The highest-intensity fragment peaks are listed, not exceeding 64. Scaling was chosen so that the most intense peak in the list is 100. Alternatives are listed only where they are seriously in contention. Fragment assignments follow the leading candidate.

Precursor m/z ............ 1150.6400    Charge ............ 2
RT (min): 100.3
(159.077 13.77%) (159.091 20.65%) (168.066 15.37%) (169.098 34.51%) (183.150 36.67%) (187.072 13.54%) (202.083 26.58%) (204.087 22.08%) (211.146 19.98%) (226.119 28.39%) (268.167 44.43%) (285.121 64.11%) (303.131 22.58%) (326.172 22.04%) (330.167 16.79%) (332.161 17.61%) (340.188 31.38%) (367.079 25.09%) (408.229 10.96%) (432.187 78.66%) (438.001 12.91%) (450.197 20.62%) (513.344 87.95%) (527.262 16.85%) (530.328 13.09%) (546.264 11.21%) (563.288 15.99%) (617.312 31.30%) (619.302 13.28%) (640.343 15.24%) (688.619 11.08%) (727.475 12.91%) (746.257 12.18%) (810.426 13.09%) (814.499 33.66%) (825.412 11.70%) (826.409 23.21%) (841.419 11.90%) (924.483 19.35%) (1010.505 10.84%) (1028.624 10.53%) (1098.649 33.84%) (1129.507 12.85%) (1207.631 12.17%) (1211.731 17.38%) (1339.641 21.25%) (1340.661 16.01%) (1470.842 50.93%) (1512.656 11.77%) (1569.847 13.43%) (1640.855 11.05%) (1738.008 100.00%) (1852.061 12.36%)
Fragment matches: 513.344 y5, 727.475 y7 +TL, 814.499 y8 +S, 1098.649 y11 +ANV, 1211.731 y12 +I, 1470.842 y14 +MQ, 1738.008 y17 +PAV, 202.083 b2 +NS, 303.131 b3 +T, 450.197 b4 +F, 563.288 b5 +L, 285.121 b3-H2O, 432.187 b4-H2O, 546.264 b5-NH3, 169.098 int. PA, 183.150 int. LP-CO, 211.146 int. LP, 268.167 int. PAV
Assignment: NSTFLPAVMQIANVSTLPGIVK (90%)
Molecular formula: C104H174N26O30S; Theoretical neutral mass: 2299.2610 Da; Intensity explained: 55%; Backbone bonds with an ion: 10 of 21; Organism: Plasmodium falciparum; Observed mass: 2299.265 Da; Residues whose order the peaks leave open: N1-S2, P6-V8, M9-Q10, A12-V14, T16-L17, P18-K22

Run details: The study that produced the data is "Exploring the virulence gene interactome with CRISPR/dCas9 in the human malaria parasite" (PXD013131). The biological material was derived from Plasmodium falciparum 3D7. The sample: strain: 3D7. Proteolysis: trypsin. Mass spectrometer Q Exactive HF-X, fragmentation HCD.